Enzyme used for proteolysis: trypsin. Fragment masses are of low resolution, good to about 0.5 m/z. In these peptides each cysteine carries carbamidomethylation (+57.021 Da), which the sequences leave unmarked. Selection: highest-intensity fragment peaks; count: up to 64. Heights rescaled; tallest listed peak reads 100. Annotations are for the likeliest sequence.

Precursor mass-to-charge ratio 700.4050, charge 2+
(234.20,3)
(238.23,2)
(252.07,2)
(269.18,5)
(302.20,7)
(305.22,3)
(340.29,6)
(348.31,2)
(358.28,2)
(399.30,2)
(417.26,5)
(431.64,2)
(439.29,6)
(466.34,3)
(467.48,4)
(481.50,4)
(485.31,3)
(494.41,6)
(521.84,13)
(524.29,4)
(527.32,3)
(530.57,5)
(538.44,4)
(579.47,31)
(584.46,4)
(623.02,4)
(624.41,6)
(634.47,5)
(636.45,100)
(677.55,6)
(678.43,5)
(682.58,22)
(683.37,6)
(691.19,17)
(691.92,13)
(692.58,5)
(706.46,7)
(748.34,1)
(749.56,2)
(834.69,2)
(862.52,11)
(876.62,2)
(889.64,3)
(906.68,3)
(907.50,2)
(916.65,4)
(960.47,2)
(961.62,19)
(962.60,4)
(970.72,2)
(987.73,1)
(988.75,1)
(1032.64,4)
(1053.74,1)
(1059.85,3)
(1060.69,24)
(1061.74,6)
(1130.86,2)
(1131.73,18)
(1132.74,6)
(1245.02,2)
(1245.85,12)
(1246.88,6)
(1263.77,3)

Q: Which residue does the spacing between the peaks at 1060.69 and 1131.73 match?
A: A gap of 71.04 fits alanine (A), residue mass 71.04.

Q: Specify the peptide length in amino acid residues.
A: Length: 12 residues.

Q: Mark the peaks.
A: y2+ +NK(+8.01) (269.18); y4+ +VA (439.29); y5+ +V (538.44); y8+ +PQI (876.62); y10++ +DR(+10.01) (579.47); b3+ +LED (358.28); b4+ +R(+10.01) (524.29); b6+ +PQ (749.56); b7+ +I (862.52); b8+ +V (961.62); b9+ +V (1060.69); b10+ +A (1131.73); b11+ +N (1245.85); y6-NH3+ (634.47); a9+ (1032.64); y9++ or b9-H2O++ (521.84); parent-H2O++ (691.19); b8+ isotope (962.60); b9+ isotope (1061.74); b10+ isotope (1132.74); b11+ isotope (1246.88)

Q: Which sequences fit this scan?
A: LEDR(+10.01)PQIVVANK(+8.01) (prob. 99%)

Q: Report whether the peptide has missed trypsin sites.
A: Missed cleavages: none.